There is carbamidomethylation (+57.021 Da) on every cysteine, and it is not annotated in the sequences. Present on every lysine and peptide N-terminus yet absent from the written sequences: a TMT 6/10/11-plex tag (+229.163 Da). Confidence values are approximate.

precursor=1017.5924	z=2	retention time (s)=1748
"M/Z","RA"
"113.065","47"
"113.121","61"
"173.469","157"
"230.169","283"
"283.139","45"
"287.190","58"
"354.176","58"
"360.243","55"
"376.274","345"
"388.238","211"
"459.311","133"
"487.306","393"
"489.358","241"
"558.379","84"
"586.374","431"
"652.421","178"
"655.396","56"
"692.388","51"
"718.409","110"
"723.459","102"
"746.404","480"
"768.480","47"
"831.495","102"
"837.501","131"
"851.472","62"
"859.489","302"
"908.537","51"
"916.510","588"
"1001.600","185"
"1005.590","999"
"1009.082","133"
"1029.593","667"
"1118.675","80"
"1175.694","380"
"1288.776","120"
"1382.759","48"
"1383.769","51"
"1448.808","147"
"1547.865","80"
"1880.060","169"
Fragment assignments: {"376.274": "y1", "489.358": "y2", "652.421": "y3", "723.459": "y4", "837.501": "y5", "908.537": "y6", "1005.590": "y7", "1118.675": "y8", "1175.694": "y9", "1288.776": "y10", "1448.808": "y11", "1547.865": "y12", "287.190": "b1", "388.238": "b2", "487.306": "b3", "586.374": "b4", "746.404": "b5", "859.489": "b6", "916.510": "b7", "1029.593": "b8", "1382.759": "b12", "360.243": "a2", "459.311": "a3", "558.379": "a4", "718.409": "a5", "831.495": "a6", "1001.600": "a8", "1009.082": "prec-17^2", "283.139": "PAN internal", "354.176": "PANA internal", "230.169": "intact tag", "1383.769": "b12 13C"}
Peptide call: GTVVCIGLPANAYLK (prob. 99%)
Mods: only the fixed ones | Precursor mass error: -2.3 ppm | Matched intensity: 92% | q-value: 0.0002 | Residues the ladder does not order: none

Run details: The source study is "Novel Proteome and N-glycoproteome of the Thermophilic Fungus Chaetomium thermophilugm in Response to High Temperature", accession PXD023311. Organism: Thermochaetoides thermophila. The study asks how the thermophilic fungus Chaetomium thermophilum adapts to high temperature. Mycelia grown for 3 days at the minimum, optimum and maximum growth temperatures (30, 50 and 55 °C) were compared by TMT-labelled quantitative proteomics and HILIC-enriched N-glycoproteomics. The sample: strain: CGMCC 3.17990; material: mycelium; medium: CCM medium; time: 3 days growth; temperature: 30, 50 and 55 °C mixed in one TMT set; fraction: 10. Digestion protease: trypsin. Instrument used: Q Exactive Plus. Fragmentation used: HCD.